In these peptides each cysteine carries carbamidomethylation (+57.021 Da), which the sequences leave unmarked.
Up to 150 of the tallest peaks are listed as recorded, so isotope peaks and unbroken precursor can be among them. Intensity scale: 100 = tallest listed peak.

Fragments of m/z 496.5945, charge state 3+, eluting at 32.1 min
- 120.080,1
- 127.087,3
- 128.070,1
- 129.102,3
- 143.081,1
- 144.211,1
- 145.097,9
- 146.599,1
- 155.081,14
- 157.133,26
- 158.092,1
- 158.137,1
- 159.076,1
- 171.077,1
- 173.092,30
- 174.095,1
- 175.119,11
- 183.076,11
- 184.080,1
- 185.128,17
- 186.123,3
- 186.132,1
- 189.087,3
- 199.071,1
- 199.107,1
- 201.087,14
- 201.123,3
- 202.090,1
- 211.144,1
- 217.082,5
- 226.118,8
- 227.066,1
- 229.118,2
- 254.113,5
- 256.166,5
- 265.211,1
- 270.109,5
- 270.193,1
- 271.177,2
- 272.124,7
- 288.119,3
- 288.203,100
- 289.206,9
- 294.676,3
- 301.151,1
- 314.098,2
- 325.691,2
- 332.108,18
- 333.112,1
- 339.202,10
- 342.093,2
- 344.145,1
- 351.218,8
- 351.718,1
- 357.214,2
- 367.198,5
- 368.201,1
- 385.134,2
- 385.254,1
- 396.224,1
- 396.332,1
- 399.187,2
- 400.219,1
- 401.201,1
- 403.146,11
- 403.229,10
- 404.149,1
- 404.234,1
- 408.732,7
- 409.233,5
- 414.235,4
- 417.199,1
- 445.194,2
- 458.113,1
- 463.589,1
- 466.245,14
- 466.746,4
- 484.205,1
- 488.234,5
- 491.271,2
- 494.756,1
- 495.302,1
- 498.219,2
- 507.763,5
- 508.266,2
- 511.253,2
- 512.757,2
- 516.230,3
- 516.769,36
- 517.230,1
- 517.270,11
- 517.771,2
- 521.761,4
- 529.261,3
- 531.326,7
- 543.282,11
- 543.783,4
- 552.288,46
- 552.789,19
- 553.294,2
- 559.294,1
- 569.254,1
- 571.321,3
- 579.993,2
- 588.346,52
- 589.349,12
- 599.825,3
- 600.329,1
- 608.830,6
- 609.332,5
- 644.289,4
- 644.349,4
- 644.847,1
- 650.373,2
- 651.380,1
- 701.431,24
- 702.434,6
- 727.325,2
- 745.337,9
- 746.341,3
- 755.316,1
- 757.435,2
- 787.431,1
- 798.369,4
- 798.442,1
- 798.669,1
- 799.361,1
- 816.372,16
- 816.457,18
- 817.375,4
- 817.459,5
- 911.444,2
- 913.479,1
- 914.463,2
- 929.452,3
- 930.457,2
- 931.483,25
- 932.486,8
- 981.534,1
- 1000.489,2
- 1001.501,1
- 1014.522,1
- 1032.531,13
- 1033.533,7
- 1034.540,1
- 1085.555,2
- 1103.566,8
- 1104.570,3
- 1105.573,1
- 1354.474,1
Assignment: EAALATDDLGKDLR
Reliability: very strong
Other possibilities: none
Modified residues: none | Formula: C62H106N18O24 | Calculated monoisotopic mass: 1486.7627 Da | Precursor mass error: -0.7 ppm | Residues whose order the peaks leave open: E1-A2
Fragment assignments: 143.08 [int(AA)], 157.13 [int(AL-CO)], 158.09 [y1-NH3], 158.14 [int(AL-CO) 13C], 173.09 [a2], 174.10 [a2 13C], 175.12 [y1], 183.08 [b2-H2O], 184.08 [b2-H2O 13C], 185.13 [int(AL)], 186.12 [int(GK)], 186.13 [int(AL) 13C], 189.09 [int(TD-CO)], 199.07 [int(TD-H2O)], 201.09 [b2], 201.12 [int(DL-CO)], 202.09 [b2 13C], 217.08 [int(TD)], 229.12 [int(DL)], 254.11 [b3-H2O], 256.17 [int(AAL)], 270.11 [int(ATD-H2O)], 270.19 [y2-H2O], 271.18 [y2-NH3], 272.12 [b3], 288.12 [int(ATD)], 288.20 [y2], 289.21 [y2 13C], 294.68 [y5++], 301.15 [int(GKD)], 314.10 [int(TDD-H2O)], 332.11 [int(TDD)], 333.11 [int(TDD) 13C], 344.15 [int(DDL)], 351.22 [y6++], 351.72 [y6++ 13C], 357.21 [int(KDL)], 367.20 [b4-H2O], 368.20 [b4-H2O 13C], 400.22 [y7-NH3++], 401.20 [int(LATD)], 403.15 [int(ATDD)], 403.23 [y3], 404.15 [int(ATDD) 13C], 404.23 [y3 13C], 408.73 [y7++], 409.23 [y7++ 13C], 414.24 [int(DLGK)], 445.19 [int(TDDL)], 466.25 [y8++], 466.75 [y8++ 13C], 507.76 [y9-H2O++], 508.27 [y9-H2O++ 13C], 516.77 [y9++], 517.27 [y9++ 13C], 517.77 [y9++ 13C2], 531.33 [y4], 543.28 [b11++], 543.78 [b11++ 13C], 552.29 [y10++], 552.79 [y10++ 13C], 553.29 [y10++ 13C2], 571.32 [y5-NH3], 588.35 [y5], 589.35 [y5 13C], 599.83 [y11-H2O++], 600.33 [y11-H2O++ 13C], 608.83 [y11++], 609.33 [y11++ 13C], 644.35 [y12++], 644.85 [y12++ 13C], 701.43 [y6], 702.43 [y6 13C], 798.44 [y7-H2O], 816.46 [y7], 817.46 [y7 13C], 913.48 [y8-H2O], 914.46 [y8-NH3], 931.48 [y8], 932.49 [y8 13C], 1014.52 [y9-H2O], 1032.53 [y9], 1033.53 [y9 13C], 1034.54 [y9 13C2], 1085.56 [b11], 1103.57 [y10], 1104.57 [y10 13C], 1105.57 [y10 13C2]

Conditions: Protease: trypsin. The mass spectrometer was Orbitrap Fusion.